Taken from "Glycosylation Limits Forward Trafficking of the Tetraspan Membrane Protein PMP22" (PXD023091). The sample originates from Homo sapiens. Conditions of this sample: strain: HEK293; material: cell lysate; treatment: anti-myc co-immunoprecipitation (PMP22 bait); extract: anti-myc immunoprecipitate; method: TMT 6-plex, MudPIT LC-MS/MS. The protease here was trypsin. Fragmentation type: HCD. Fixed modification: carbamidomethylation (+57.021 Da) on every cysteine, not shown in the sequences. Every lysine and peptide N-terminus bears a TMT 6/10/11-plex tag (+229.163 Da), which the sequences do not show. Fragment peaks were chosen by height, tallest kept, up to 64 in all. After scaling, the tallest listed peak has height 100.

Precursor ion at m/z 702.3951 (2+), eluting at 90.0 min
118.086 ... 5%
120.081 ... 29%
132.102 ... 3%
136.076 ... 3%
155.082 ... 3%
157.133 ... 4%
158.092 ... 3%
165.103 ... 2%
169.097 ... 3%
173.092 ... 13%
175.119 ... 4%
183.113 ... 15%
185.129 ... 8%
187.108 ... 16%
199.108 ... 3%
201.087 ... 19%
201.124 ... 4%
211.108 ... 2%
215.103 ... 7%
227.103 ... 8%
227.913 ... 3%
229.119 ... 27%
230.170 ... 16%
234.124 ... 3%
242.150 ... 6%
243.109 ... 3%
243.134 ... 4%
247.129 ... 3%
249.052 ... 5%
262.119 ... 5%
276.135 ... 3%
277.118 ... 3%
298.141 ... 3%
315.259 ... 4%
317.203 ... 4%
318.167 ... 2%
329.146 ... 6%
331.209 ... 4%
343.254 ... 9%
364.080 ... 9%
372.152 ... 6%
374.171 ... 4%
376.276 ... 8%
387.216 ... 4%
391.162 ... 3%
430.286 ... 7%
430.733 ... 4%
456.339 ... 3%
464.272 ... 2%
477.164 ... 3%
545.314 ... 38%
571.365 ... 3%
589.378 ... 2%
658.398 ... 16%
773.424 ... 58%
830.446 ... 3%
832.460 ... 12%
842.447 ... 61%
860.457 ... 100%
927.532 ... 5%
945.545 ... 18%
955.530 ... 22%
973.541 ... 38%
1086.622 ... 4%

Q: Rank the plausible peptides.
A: SLDLDSIIAEV, very high, 99%

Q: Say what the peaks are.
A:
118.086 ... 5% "y1"
120.081 ... 29% "?"
132.102 ... 3% "?"
136.076 ... 3% "?"
155.082 ... 3% "?"
157.133 ... 4% "int IA-CO"
158.092 ... 3% "?"
165.103 ... 2% "?"
169.097 ... 3% "?"
173.092 ... 13% "int AE-CO"
175.119 ... 4% "?"
183.113 ... 15% "int SI-H2O"
185.129 ... 8% "int IA"
187.108 ... 16% "?"
199.108 ... 3% "?"
201.087 ... 19% "int AE"
201.124 ... 4% "int SI"
211.108 ... 2% "?"
215.103 ... 7% "?"
227.103 ... 8% "?"
227.913 ... 3% "?"
229.119 ... 27% "y2-H2O"
230.170 ... 16% "whole tag"
234.124 ... 3% "?"
242.150 ... 6% "?"
243.109 ... 3% "?"
243.134 ... 4% "?"
247.129 ... 3% "y2"
249.052 ... 5% "?"
262.119 ... 5% "?"
276.135 ... 3% "?"
277.118 ... 3% "?"
298.141 ... 3% "?"
315.259 ... 4% "?"
317.203 ... 4% "b1"
318.167 ... 2% "y3"
329.146 ... 6% "?"
331.209 ... 4% "?"
343.254 ... 9% "?"
364.080 ... 9% "?"
372.152 ... 6% "?"
374.171 ... 4% "?"
376.276 ... 8% "?"
387.216 ... 4% "?"
391.162 ... 3% "?"
430.286 ... 7% "b2"
430.733 ... 4% "?"
456.339 ... 3% "?"
464.272 ... 2% "?"
477.164 ... 3% "?"
545.314 ... 38% "b3"
571.365 ... 3% "?"
589.378 ... 2% "?"
658.398 ... 16% "b4"
773.424 ... 58% "b5"
830.446 ... 3% "?"
832.460 ... 12% "a6"
842.447 ... 61% "b6-H2O"
860.457 ... 100% "b6"
927.532 ... 5% "?"
945.545 ... 18% "a7"
955.530 ... 22% "b7-H2O"
973.541 ... 38% "b7"
1086.622 ... 4% "b8"